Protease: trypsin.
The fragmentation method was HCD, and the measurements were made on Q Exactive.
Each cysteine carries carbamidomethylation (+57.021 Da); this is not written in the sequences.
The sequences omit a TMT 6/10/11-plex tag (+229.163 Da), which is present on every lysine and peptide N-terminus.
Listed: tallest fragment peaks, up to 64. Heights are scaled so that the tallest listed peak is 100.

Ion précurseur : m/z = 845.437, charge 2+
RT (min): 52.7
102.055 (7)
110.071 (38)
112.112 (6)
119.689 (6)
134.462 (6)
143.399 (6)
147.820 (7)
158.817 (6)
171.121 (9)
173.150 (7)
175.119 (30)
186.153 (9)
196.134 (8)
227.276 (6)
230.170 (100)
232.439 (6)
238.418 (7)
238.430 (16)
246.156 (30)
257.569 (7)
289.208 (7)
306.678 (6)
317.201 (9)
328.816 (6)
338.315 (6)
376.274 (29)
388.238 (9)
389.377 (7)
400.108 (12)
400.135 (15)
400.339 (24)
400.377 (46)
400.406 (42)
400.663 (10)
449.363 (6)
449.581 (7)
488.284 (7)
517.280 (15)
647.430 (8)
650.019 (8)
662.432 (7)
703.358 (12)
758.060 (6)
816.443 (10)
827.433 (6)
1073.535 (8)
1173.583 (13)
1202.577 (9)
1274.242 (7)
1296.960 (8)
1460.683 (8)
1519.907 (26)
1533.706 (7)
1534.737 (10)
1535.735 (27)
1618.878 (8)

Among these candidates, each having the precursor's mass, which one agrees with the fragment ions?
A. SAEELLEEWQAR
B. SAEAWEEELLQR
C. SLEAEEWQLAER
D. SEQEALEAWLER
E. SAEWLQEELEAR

Candidate E.

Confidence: secure
Ion assignments:
y1 +R	175.119
y2 +A	246.156
y4 +LE	488.284
y9	1173.583
b1 +S	317.201
b2 +A	388.238
b3 +E	517.280
b4 +W	703.358
b5 +L	816.443
b7 +QE	1073.535
b8 +E	1202.577
a1	289.208
immonium E	102.055
intact tag	230.170